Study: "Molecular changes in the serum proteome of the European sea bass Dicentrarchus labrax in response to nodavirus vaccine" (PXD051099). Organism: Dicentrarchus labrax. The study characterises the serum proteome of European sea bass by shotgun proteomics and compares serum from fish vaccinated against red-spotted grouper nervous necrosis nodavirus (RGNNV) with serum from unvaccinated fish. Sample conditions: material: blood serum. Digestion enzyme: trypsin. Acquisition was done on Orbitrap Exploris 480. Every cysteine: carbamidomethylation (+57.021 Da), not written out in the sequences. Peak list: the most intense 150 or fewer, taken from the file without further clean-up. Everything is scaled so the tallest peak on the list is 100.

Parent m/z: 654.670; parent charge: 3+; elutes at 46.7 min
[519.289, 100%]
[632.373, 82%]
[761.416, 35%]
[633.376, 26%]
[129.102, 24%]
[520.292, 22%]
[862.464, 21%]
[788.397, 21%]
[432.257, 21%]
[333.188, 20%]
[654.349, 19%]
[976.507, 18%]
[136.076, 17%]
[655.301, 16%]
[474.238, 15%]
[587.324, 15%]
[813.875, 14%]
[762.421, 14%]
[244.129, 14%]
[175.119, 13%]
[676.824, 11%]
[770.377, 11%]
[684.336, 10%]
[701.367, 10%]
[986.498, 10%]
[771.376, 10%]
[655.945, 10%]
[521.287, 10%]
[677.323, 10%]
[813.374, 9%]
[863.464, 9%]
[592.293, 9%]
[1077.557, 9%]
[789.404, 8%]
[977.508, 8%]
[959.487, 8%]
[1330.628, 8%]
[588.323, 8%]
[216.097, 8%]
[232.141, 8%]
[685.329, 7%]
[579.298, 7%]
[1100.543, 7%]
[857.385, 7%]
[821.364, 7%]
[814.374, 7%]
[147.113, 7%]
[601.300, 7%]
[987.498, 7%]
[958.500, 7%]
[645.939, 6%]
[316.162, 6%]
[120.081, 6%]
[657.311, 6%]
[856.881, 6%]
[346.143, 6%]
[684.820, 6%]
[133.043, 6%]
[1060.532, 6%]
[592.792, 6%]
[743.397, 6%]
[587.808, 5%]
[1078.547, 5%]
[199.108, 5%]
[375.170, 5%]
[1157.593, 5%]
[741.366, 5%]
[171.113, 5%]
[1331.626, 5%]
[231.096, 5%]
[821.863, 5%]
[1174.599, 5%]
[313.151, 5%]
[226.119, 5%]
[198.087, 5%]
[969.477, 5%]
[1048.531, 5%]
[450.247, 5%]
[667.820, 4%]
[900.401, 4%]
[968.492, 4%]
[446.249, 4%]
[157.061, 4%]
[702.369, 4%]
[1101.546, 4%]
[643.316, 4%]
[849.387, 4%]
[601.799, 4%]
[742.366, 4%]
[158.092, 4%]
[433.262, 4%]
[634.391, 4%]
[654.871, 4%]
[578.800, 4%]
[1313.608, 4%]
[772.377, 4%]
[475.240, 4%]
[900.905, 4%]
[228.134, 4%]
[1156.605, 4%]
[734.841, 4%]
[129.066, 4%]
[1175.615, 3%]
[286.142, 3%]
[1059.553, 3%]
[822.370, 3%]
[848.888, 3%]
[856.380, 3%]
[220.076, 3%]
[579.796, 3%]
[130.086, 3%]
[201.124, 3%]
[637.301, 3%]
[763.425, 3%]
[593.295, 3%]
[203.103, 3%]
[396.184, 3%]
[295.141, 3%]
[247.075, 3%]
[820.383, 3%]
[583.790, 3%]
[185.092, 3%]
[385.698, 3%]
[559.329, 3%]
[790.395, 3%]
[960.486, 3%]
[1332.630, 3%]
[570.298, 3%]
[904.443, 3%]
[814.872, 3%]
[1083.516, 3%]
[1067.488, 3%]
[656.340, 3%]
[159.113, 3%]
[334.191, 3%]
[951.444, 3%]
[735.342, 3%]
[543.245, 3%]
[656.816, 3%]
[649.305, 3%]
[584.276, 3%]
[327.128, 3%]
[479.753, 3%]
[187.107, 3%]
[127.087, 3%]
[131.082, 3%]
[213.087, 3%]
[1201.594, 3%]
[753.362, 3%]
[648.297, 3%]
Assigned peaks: 175.119 is y1; 232.141 is y2; 333.188 is y3; 432.257 is y4; 519.289 is y5; 632.373 is y6; 761.416 is y7; 862.464 is y8; 976.507 is y9; 1077.557 is y10; 1174.599 is y11; 587.808 is y11++; 244.129 is b2; 375.170 is b3; 474.238 is b4; 587.324 is b5; 701.367 is b6; 788.397 is b7; 986.498 is b9; 1100.543 is b10; 1201.594 is b11; 601.300 is b11++; 1330.628 is b12; 158.092 is y1-NH3; 316.162 is y3-NH3; 958.500 is y9-H2O; 959.487 is y9-NH3; 479.753 is y9-H2O++; 1059.553 is y10-H2O; 1060.532 is y10-NH3; 1156.605 is y11-H2O; 578.800 is y11-H2O++; 579.298 is y11-NH3++; 226.119 is b2-H2O; 570.298 is b5-NH3; 684.336 is b6-NH3; 385.698 is b7-H2O++; 968.492 is b9-H2O; 969.477 is b9-NH3; 1083.516 is b10-NH3; 592.293 is b11-H2O++; 1313.608 is b12-NH3; 656.816 is b12-H2O++; 657.311 is b12-NH3++; 559.329 is a5; 159.113 is int(SV-CO); 171.113 is int(PT-CO); 185.092 is int(SP); 187.107 is int(SV); 198.087 is int(TN-H2O); 199.108 is int(PT); 201.124 is int(IS); 203.103 is int(TE-CO); 213.087 is int(TE-H2O); 216.097 is int(TN); 228.134 is int(LN); 231.096 is int(TE); 247.075 is int(DM); 286.142 is int(SPT); 295.141 is int(PTN-H2O); 313.151 is int(PTN); 346.143 is int(DMV); 543.245 is int(PTNTE); 334.191 is y3 isotope; 433.262 is y4 isotope; 475.240 is b4 isotope; 520.292 is y5 isotope; 579.796 is y11-NH3++ isotope; 588.323 is b5 isotope; 592.792 is b11-H2O++ isotope; 593.295 is b11-H2O++ 2nd isotope; 601.799 is b11++ isotope; 633.376 is y6 isotope; 702.369 is b6 isotope; 762.421 is y7 isotope; 763.425 is y7 2nd isotope; 789.404 is b7 isotope; 863.464 is y8 isotope; 960.486 is y9-NH3 isotope; 977.508 is y9 isotope; 987.498 is b9 isotope; 1101.546 is b10 isotope; 1331.626 is b12 isotope; 1332.630 is b12 2nd isotope
Putative IDs:
1. KDMVLNSPTNTEISVTGR (0.99)
Modified residues: none
Molecular formula: C81H140N24O30S
Matched intensity: 67%
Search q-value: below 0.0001
Protein: Complement C3 (LOC127354389, A0A8C4HN87)
Species: Dicentrarchus labrax
Observed mass: 1960.988 Da